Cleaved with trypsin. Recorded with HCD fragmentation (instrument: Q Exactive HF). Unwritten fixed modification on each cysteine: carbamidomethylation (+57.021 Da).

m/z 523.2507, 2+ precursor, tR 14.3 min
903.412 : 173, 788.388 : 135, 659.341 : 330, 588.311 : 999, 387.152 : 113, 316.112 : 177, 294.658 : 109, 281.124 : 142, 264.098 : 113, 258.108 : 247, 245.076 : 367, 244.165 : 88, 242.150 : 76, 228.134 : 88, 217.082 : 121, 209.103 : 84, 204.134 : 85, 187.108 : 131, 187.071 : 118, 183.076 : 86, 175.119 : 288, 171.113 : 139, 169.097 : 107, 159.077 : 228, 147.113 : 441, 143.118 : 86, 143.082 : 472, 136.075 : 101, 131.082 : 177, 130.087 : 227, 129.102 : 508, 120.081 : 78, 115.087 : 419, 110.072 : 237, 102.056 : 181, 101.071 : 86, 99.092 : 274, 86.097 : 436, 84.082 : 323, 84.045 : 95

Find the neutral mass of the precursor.
In daltons, 1044.487, from (m/z − 1.00728) × 2.

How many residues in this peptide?
Number of residues: 10.

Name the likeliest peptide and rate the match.
AADEAPTNTR
Certainty: firm
Close rivals: -

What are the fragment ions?
84.045 -> imm. E-H2O; 102.056 -> imm. E; 115.087 -> a_2; 143.082 -> b_2; 175.119 -> y_1; 258.108 -> b_3; 294.658 -> y_5(2+); 316.112 -> internal ADE; 387.152 -> b_4; 588.311 -> y_5; 659.341 -> y_6; 788.388 -> y_7; 903.412 -> y_8